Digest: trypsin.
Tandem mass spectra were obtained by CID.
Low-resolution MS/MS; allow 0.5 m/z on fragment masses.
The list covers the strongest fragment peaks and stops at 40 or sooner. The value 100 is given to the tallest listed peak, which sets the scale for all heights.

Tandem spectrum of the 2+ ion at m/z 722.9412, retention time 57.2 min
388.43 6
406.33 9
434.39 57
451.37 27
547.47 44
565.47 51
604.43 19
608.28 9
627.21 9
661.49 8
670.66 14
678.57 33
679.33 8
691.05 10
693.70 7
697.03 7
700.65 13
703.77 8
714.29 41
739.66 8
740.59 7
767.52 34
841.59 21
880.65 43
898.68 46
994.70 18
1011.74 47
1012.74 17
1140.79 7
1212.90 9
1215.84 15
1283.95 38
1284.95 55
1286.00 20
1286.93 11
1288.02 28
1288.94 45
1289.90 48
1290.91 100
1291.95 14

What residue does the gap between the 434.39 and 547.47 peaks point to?
The peaks are 113.08 apart, matching leucine or isoleucine (L/I) with residue mass 113.08.

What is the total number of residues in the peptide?
7 residues.

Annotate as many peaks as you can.
451.37,y1 +K[TMTpro]
565.47,y2 +N
678.57,y3 +L
841.59,y4 +Y
898.68,y5 +G
1011.74,y6 +L
434.39,b1 +[TMTpro]-E
547.47,b2 +L
604.43,b3 +G
767.52,b4 +Y
880.65,b5 +L
994.70,b6 +N
661.49,y3-NH3
406.33,a1
714.29,prec-H2O²⁺
1012.74,y6 isotope

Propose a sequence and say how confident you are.
[TMTpro]-ELGYLNK[TMTpro]
Assignment confidence: almost certain, 99%
Alternatives: -

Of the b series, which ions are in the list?
b1, b2, b3, b4, b5 and b6.

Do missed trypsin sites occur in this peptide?
The peptide contains none.

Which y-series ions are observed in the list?
y1, y2, y3, y4, y5 and y6.